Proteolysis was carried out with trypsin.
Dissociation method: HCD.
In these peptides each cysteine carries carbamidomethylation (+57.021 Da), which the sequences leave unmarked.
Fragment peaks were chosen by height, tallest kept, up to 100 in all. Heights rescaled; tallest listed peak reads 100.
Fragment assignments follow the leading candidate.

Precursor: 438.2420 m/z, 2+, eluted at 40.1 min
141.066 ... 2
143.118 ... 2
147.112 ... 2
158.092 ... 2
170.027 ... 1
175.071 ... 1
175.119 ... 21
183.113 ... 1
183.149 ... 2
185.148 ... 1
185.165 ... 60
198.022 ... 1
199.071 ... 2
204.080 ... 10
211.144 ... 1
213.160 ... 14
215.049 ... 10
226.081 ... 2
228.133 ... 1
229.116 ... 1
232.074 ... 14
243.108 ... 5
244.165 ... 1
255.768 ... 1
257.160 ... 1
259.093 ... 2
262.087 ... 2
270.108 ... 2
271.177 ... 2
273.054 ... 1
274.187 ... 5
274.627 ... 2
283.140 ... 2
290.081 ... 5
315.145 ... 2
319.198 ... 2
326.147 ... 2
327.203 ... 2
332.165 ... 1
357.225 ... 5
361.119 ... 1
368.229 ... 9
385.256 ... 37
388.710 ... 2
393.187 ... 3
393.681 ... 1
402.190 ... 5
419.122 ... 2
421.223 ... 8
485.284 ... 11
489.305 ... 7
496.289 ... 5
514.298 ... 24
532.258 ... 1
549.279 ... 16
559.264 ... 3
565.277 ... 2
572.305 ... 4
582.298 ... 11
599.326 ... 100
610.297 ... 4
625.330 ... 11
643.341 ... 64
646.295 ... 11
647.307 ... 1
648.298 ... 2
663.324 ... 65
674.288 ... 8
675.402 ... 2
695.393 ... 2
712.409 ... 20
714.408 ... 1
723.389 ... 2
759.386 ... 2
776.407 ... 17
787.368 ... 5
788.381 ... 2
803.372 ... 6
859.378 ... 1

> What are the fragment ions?
ion	m/z
y1-NH3	158.09
y1	175.12
a2	185.17
b2	213.16
y2-NH3	257.16
y2	274.19
b3	327.20
y5++	332.17
y3-CH4SO	357.23
y6++	388.71
y3	421.22
y4-CH4SO	485.28
y4-NH3	532.26
y4	549.28
y5-CH4SO	599.33
y5-NH3	646.30
y5	663.32
y6-CH4SO	712.41
y6-NH3	759.39
y6	776.41

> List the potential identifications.
  VLNQM[Oxidation]VR, probability 99%
Likely also present: ACEEPIR [z=2] - b2 232.07, b3 361.12, y3 385.26, y4 514.30, y5 643.34, y6 803.37